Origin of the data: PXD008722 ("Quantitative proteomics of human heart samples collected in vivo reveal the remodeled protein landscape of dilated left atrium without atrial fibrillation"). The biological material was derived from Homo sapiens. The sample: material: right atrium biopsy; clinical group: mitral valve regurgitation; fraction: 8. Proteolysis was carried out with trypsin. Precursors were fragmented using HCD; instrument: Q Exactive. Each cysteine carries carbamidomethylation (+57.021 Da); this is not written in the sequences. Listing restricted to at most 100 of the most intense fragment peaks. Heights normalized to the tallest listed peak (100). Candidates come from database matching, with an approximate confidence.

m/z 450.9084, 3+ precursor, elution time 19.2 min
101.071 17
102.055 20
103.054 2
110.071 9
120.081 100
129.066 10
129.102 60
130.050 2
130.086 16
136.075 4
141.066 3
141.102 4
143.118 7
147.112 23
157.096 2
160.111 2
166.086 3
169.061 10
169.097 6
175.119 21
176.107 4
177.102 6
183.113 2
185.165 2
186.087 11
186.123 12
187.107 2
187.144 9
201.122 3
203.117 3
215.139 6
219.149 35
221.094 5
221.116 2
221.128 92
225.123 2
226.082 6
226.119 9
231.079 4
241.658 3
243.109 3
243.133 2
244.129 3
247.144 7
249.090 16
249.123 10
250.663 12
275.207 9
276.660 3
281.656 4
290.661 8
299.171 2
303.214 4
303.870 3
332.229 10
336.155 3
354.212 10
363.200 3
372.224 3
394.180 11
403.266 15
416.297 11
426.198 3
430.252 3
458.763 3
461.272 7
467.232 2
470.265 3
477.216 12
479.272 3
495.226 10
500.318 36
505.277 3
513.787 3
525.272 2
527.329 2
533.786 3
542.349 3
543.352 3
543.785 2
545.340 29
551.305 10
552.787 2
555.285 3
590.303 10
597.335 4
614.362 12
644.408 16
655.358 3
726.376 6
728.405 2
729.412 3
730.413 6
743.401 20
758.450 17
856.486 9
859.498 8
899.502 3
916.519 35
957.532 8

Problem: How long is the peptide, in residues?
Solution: Residues: 12.

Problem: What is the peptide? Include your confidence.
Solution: FVM[Oxidation]TIENPAGKK
Certainty: confident, 99%

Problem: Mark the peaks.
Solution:
- 102.06: imm. E
- 120.08: imm. F
- 129.10: y1-H2O
- 130.09: y1-NH3
- 147.11: y1
- 219.15: a2
- 226.12: int(PAG)
- 247.14: b2
- 250.66: y5++
- 275.21: y2
- 299.17: y6-NH3++
- 332.23: y3
- 354.21: int(PAGK)
- 363.20: y7-H2O++
- 394.18: b3
- 403.27: y4
- 467.23: a4
- 470.27: y9-H2O++
- 477.22: b4-H2O
- 479.27: y9++
- 495.23: b4
- 500.32: y5
- 543.79: y10-H2O++
- 552.79: y10++
- 590.30: b5-H2O
- 597.34: y6-NH3
- 614.36: y6
- 726.38: y7-NH3
- 743.40: y7
- 856.49: y8
- 957.53: y9

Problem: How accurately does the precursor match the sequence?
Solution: The mass error is +1.5 ppm, as the calculated m/z is 450.9077.

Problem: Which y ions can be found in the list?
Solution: y1, y2, y3, y4, y5, y6, y7, y8, y9 and y10.